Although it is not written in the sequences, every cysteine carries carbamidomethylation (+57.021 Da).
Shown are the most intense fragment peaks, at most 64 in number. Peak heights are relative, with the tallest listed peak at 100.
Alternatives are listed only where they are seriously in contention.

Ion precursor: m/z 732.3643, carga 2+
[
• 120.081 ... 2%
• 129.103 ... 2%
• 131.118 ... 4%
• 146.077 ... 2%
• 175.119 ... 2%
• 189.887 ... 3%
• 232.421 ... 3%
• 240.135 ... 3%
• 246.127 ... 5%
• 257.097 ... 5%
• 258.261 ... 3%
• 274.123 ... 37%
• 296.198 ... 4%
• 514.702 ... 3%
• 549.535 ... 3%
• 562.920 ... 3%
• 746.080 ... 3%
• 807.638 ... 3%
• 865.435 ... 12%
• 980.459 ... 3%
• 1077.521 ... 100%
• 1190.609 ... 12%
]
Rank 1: LCIPDAVLEYDR - 90%
PTMs: only the fixed ones
Formula: C64H102N16O21S
Theoretical neutral mass: 1462.7126 Da
Matched intensity: 79%
Bonds covered: 5 of 11
Protein: Rho GTPase-activating protein 1 isoform X1 (LOC113508769, A0A7E5X5D4)
Position in protein: 249-260
Taxon: Trichoplusia ni
Precursor neutral mass: 1462.714 Da
Residues whose order the peaks leave open: L1-C2, A6-D11
Identified fragments:
| m/z | ion |
|---|---|
| 175.119 | y(1)+ |
| 246.127 | a(2)+ |
| 274.123 | b(2)+ |
| 865.435 | y(7)+ |
| 980.459 | y(8)+ |
| 1077.521 | y(9)+ |
| 1190.609 | y(10)+ |

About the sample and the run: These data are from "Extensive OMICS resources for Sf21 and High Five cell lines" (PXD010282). The study covers Spodoptera frugiperda and Trichoplusia ni. Conditions of this sample: strain: High Five; material: cells; extract: tryptic peptides, high pH reversed-phase prefractionated; method: MaxQuant Andromeda peak list, HCD FTMS. The proteins underwent trypsin digestion. Note that fragments of known charge are reported as if singly charged.